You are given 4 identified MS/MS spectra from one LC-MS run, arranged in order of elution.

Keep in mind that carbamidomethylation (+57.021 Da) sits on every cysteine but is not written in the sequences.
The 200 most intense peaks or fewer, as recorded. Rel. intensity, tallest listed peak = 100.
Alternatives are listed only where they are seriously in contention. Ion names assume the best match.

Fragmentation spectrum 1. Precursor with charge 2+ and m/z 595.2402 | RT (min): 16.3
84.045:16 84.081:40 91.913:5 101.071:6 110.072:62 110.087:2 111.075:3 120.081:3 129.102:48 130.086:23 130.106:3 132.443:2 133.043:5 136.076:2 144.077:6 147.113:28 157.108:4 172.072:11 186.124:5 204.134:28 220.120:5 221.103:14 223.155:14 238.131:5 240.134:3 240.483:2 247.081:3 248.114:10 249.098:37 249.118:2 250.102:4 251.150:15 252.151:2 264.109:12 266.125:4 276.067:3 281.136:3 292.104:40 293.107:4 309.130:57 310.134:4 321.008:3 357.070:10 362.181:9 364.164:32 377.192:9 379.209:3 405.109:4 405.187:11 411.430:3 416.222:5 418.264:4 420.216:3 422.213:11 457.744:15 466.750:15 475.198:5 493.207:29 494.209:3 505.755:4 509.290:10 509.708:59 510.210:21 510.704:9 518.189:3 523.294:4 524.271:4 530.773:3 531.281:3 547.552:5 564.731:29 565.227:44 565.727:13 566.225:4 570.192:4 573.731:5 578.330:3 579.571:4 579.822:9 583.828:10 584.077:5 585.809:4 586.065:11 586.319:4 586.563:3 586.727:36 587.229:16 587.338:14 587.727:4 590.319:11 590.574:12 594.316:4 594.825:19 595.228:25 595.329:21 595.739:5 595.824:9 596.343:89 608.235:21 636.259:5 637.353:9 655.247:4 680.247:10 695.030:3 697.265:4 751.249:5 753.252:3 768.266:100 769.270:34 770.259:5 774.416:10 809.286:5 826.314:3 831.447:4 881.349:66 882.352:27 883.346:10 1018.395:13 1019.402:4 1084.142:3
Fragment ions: {"84.045": "immonium E-H2O", "84.081": "immonium K-NH3", "101.071": "immonium Q", "110.072": "immonium H", "111.075": "immonium H iso1", "129.102": "y1-H2O", "130.086": "y1-NH3", "130.106": "y1-H2O iso1", "133.043": "immonium C(cam)", "144.077": "a1", "147.113": "y1", "172.072": "b1", "186.124": "y2-H2O", "204.134": "y2", "223.155": "int HI-CO", "251.150": "int HI", "252.151": "int HI iso1", "276.067": "int CD", "281.136": "a2", "292.104": "b2-NH3", "293.107": "b2-NH3 iso1", "309.130": "b2", "310.134": "b2 iso1", "364.164": "y3", "405.109": "int CDE", "405.187": "b3-NH3", "422.213": "b3", "475.198": "y4-H2O", "493.207": "y4", "494.209": "y4 iso1", "509.708": "y8^2", "510.210": "y8^2 iso1", "518.189": "int ICDE", "586.727": "prec-NH3^2", "587.229": "prec-NH3^2 iso1", "587.727": "prec-NH3^2 iso2", "608.235": "y5", "680.247": "b5-NH3", "697.265": "b5", "768.266": "y6", "769.270": "y6 iso1", "809.286": "b6-NH3", "826.314": "b6", "881.349": "y7", "882.352": "y7 iso1"}
Suggested sequence: [+43.0058]-QHICDECGK [0.99]
Theoretical neutral mass: 1188.4652 Da | Bonds covered: 8 of 8 | Order taken from the database: none

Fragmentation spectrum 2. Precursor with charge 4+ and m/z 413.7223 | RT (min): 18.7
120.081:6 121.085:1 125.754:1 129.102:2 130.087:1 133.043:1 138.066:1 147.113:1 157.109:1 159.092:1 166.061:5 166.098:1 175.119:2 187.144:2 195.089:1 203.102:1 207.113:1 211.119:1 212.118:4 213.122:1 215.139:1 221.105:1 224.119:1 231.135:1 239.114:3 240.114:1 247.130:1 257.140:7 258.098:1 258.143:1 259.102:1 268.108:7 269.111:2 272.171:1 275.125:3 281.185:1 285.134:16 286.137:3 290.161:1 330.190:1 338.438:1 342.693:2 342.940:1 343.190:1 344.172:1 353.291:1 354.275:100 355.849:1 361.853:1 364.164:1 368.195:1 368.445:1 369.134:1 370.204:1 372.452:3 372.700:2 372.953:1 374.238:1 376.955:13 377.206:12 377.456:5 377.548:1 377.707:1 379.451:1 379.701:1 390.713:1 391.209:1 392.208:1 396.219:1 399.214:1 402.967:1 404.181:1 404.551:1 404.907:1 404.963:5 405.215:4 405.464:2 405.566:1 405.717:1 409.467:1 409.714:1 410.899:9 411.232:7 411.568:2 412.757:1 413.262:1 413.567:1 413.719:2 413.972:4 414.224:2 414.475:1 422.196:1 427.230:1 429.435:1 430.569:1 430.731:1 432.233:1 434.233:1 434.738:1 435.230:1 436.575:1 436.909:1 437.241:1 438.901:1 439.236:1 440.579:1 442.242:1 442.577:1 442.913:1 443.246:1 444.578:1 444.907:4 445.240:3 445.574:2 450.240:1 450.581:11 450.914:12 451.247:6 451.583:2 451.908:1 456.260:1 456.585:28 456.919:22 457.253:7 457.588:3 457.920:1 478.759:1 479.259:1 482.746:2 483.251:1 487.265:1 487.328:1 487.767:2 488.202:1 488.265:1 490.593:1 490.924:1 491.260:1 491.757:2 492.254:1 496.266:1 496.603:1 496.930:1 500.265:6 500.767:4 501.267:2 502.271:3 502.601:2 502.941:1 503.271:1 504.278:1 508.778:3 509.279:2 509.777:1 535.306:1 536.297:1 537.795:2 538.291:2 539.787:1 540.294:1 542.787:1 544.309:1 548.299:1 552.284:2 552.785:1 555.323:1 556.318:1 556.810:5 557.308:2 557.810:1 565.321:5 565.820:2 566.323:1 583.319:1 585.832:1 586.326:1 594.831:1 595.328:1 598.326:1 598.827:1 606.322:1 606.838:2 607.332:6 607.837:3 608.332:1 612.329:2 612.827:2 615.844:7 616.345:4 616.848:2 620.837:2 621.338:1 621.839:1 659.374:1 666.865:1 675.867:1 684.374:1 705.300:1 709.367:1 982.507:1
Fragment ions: {"120.081": "immonium F", "121.085": "immonium F iso1", "157.109": "y1-H2O", "159.092": "immonium W", "175.119": "y1", "257.140": "a2", "258.143": "a2 iso1", "285.134": "b2", "286.137": "b2 iso1", "330.190": "y5^2", "342.693": "y12^4", "342.940": "y12^4 iso1", "343.190": "y2-H2O", "344.172": "y2-NH3", "376.955": "y13^4", "377.206": "y13^4 iso1", "377.456": "y13^4 iso2", "377.707": "y13^4 iso3", "404.181": "b3-H2O", "409.467": "prec-NH3^4", "409.714": "prec-NH3^4 iso1", "410.899": "y11^3", "411.232": "y11^3 iso1", "411.568": "y11^3 iso2", "413.719": "prec^4", "414.224": "y3-H2O", "422.196": "b3", "432.233": "y3", "456.585": "y12^3", "456.919": "y12^3 iso1", "457.253": "y12^3 iso2", "457.588": "y12^3 iso3", "500.265": "y9-NH3^2", "500.767": "y9-NH3^2 iso1", "501.267": "y9-NH3^2 iso2", "502.271": "y13^3", "508.778": "y9^2", "509.279": "y9^2 iso1", "509.777": "y9^2 iso2", "556.318": "y10-H2O^2", "556.810": "y10-NH3^2", "557.308": "y10-NH3^2 iso1", "557.810": "y10-NH3^2 iso2", "565.321": "y10^2", "565.820": "y10^2 iso1", "566.323": "y10^2 iso2", "606.838": "y11-H2O^2", "607.332": "y11-NH3^2", "607.837": "y11-NH3^2 iso1", "615.844": "y11^2", "616.345": "y11^2 iso1", "616.848": "y11^2 iso2", "659.374": "y5", "684.374": "y12^2"}
Suggested sequence: FHHTIGGSRRAAWR [0.90]
Theoretical neutral mass: 1650.8604 Da | Bonds covered: 8 of 13 | Order taken from the database: G6-R9, R10-A11, A12-W13

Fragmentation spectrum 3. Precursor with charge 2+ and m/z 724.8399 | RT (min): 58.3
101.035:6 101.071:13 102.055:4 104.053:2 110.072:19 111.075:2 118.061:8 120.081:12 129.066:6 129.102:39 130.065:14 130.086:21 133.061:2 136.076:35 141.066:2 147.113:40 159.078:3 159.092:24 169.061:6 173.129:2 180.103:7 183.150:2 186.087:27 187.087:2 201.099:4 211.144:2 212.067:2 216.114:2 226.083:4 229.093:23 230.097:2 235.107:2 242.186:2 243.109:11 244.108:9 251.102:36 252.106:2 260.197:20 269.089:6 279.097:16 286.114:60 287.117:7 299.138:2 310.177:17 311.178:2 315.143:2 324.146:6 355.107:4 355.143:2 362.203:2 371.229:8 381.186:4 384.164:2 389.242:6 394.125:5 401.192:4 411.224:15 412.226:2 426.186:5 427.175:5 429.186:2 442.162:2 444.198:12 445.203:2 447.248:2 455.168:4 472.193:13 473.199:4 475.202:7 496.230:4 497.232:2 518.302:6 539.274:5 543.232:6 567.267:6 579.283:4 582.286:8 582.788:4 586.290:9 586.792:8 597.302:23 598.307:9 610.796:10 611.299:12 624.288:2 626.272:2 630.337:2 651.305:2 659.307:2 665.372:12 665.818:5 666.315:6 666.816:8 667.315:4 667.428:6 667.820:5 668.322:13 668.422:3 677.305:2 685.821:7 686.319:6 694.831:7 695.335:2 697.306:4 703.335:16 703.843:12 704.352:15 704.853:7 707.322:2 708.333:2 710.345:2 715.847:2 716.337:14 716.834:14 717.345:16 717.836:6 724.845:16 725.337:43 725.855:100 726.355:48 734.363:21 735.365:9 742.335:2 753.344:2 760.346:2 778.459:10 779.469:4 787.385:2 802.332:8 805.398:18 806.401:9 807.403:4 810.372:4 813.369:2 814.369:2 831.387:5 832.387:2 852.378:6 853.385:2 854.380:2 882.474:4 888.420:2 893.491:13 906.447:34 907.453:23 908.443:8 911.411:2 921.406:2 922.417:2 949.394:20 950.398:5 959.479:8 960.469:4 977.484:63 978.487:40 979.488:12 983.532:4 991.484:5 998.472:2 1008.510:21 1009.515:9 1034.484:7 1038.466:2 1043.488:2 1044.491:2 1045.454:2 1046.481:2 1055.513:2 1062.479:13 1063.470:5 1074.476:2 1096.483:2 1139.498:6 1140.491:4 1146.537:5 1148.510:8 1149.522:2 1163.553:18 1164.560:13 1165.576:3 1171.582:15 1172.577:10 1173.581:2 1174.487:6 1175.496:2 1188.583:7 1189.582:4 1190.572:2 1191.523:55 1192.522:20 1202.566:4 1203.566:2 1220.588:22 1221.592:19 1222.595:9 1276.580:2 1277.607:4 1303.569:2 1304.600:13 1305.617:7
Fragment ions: {"101.035": "b1", "101.071": "immonium Q", "110.072": "immonium H", "111.075": "immonium H iso1", "129.102": "y1-H2O", "130.086": "y1-NH3", "136.076": "immonium Y", "147.113": "y1", "159.092": "immonium W", "186.087": "int QG", "201.099": "a2", "212.067": "b2-NH3", "216.114": "int GW-CO", "229.093": "b2", "230.097": "b2 iso1", "244.108": "int GW", "269.089": "b3-NH3", "286.114": "b3", "287.117": "b3 iso1", "310.177": "y2", "311.178": "y2 iso1", "315.143": "int GWA", "324.146": "int HW", "381.186": "int ATAH", "411.224": "y3", "412.226": "y3 iso1", "444.198": "a4", "445.203": "a4 iso1", "455.168": "b4-NH3", "472.193": "b4", "473.199": "b4 iso1", "496.230": "int TAHW", "497.232": "int TAHW iso1", "543.232": "b5", "582.286": "y9^2", "582.788": "y9^2 iso1", "597.302": "y4", "598.307": "y4 iso1", "610.796": "y10^2", "611.299": "y10^2 iso1", "626.272": "b6-H2O", "665.818": "y11-H2O^2", "666.315": "y11-NH3^2", "666.816": "y11-NH3^2 iso1", "667.315": "y11-NH3^2 iso2", "667.820": "y11-NH3^2 iso3", "697.306": "b7-H2O", "734.363": "y5", "735.365": "y5 iso1", "787.385": "y6-H2O", "805.398": "y6", "806.401": "y6 iso1", "807.403": "y6 iso2", "852.378": "b8", "853.385": "b8 iso1", "854.380": "b8 iso2", "906.447": "y7", "907.453": "y7 iso1", "959.479": "y8-H2O", "977.484": "y8", "978.487": "y8 iso1", "979.488": "y8 iso2", "1139.498": "b10", "1140.491": "b10 iso1", "1146.537": "y9-NH3", "1163.553": "y9", "1164.560": "y9 iso1", "1202.566": "y10-H2O", "1203.566": "y10-H2O iso1", "1220.588": "y10", "1221.592": "y10 iso1", "1222.595": "y10 iso2"}
Suggested sequence: [+43.0058]-GQGWATAHWTYK [0.99]
Theoretical neutral mass: 1447.6633 Da | Bonds covered: 11 of 11 | Order taken from the database: none

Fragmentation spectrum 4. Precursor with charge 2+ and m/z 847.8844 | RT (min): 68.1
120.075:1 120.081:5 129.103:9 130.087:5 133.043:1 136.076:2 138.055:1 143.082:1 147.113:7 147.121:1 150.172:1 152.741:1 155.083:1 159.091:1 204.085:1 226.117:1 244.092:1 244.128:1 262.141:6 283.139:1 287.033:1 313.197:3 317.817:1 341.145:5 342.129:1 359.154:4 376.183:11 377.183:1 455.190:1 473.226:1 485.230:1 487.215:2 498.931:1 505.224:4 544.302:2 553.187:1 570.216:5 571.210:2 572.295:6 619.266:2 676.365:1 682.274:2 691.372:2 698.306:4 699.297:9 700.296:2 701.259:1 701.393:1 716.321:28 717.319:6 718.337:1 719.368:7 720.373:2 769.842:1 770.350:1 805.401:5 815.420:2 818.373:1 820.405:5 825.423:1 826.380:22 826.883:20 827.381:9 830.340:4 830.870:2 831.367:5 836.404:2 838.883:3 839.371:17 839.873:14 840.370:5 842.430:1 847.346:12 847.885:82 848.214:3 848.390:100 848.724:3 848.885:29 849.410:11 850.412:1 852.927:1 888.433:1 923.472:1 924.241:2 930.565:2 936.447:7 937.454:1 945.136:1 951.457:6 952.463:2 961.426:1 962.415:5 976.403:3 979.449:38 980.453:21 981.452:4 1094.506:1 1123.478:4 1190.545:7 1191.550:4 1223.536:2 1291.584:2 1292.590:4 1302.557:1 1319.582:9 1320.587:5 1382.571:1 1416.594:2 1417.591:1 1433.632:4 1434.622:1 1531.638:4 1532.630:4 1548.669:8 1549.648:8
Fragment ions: {"120.081": "immonium F", "129.103": "a1", "130.087": "y1-NH3", "133.043": "immonium C(cam)", "147.113": "y1", "244.092": "int NE", "244.128": "y2-H2O", "262.141": "y2", "313.197": "b2", "341.145": "int PNE", "359.154": "y3-NH3", "376.183": "y3", "377.183": "y3 iso1", "455.190": "int PNEN", "473.226": "b3", "487.215": "y4-H2O", "505.224": "y4", "544.302": "a4", "570.216": "int PNEND", "572.295": "b4", "619.266": "y5", "691.372": "a5", "698.306": "y6-H2O", "699.297": "y6-NH3", "700.296": "y6-NH3 iso1", "716.321": "y6", "717.319": "y6 iso1", "719.368": "b5", "720.373": "b5 iso1", "769.842": "y12^2", "770.350": "y12^2 iso1", "830.340": "y7-NH3", "838.883": "prec-H2O^2", "839.371": "prec-NH3^2", "839.873": "prec-NH3^2 iso1", "840.370": "prec-NH3^2 iso2", "847.885": "prec^2", "848.390": "prec^2 iso1", "848.885": "prec^2 iso2", "951.457": "a7", "952.463": "a7 iso1", "961.426": "b7-H2O", "962.415": "b7-NH3", "976.403": "y8", "979.449": "b7", "980.453": "b7 iso1", "981.452": "b7 iso2", "1123.478": "y9", "1190.545": "b9", "1191.550": "b9 iso1", "1302.557": "b10-NH3", "1319.582": "b10", "1320.587": "b10 iso1", "1382.571": "y11", "1416.594": "b11-NH3", "1417.591": "b11-NH3 iso1", "1433.632": "b11", "1531.638": "b12-NH3", "1532.630": "b12-NH3 iso1", "1548.669": "b12"}
Suggested sequence: [+43.0058]-LRCVFEMPNENDK [0.99]
Theoretical neutral mass: 1693.7552 Da | Bonds covered: 11 of 12 | Order taken from the database: E6-M7

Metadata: The material is from Homo sapiens. Experimental condition: strain: U2OS; treatment: untreated; time: 0 h; extract: His10-SUMO-2 conjugate purification (denaturing). The proteins had been digested by trypsin. For these spectra the fragmentation method was HCD.